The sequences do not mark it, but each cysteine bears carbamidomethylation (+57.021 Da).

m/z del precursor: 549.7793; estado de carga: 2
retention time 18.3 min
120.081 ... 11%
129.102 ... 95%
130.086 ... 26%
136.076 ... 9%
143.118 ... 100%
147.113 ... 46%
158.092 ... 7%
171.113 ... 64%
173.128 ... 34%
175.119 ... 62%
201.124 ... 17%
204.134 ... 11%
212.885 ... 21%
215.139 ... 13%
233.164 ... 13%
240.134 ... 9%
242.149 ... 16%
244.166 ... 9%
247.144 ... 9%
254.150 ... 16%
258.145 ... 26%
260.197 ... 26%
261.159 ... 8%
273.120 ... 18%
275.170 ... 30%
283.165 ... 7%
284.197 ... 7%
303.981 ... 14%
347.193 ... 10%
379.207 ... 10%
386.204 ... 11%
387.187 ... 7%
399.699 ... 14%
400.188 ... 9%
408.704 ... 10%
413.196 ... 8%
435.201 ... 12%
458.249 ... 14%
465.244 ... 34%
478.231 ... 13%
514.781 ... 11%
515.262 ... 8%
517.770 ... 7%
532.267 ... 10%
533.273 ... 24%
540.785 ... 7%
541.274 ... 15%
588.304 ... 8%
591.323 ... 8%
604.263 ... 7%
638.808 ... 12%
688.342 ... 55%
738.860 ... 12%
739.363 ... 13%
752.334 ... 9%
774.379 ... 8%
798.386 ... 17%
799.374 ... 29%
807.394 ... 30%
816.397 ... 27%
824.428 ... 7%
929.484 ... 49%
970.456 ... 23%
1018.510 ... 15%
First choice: KYSEIMAEK (99%)
Molecular formula: C48H79N11O16S | Theoretical neutral mass: 1097.5427 Da | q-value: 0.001 | From protein: Deoxynucleotidyltransferase terminal-interacting protein 2 (DNTTIP2, Q5QJE6) | Position in protein: 731-739 | Observed mass: 1097.544 Da | Order not fixed by the main ion series: S3-E4, A7-E8
Peak annotations: {"129.102": "y1-H2O", "130.086": "y1-NH3", "136.076": "imm Y", "147.113": "y1", "258.145": "y2-H2O", "347.193": "y3", "478.231": "y4", "591.323": "y5", "807.394": "y7", "970.456": "y8"}

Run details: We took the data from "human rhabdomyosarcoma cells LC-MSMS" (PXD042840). Species sampled: Homo sapiens. Digestion was done with trypsin. Fragmentation: HCD; instrument: Q Exactive HF.